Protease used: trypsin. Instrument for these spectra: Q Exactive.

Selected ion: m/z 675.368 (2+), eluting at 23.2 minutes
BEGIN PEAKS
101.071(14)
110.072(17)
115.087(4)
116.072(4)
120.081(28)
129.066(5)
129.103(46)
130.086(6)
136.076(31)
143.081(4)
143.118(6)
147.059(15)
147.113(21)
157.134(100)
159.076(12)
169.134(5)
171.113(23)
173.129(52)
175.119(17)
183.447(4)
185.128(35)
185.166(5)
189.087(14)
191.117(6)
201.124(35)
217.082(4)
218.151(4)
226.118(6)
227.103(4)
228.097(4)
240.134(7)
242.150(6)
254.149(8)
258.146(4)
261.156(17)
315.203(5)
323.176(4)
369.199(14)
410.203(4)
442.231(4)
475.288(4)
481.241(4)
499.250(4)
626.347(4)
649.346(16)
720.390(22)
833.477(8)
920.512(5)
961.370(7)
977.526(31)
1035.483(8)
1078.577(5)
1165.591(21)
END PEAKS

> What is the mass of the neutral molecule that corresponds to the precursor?
Mass (neutral) 1348.721 Da, computed as (m/z − 1.00728) × 2.

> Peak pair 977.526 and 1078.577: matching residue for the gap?
The spacing comes out at 101.051. That corresponds to threonine (T), residue mass 101.048.

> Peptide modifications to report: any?
No, none.

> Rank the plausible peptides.
AISTGSLASSTINK [almost certain]

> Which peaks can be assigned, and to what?
mz,ion
157.134,a2
173.129,int. IS-CO
129.103,y1-H2O
185.128,b2
201.124,int. IS
977.526,y10
720.390,y7
147.113,y1
261.156,y2
649.346,y6
189.087,int. ST
159.076,int. TG
833.477,y8
254.149,b3-H2O
240.134,int. GSL-H2O
130.086,y1-NH3
1078.577,y11
920.512,y9
475.288,y4
499.250,b6-H2O
258.146,int. GSL

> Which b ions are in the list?
b2.

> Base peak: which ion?
Ion a2 is the peak at m/z 157.134: the first 2 residues (AI), charge 1+, minus CO.

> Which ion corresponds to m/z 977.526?
The peak at m/z 977.526 is assigned to y10, which represents the last 10 residues (GSLASSTINK), charge 1+.

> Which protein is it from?
Tyrosine-protein phosphatase non-receptor type 13 (Ptpn13, Q64512), residues 899 to 912.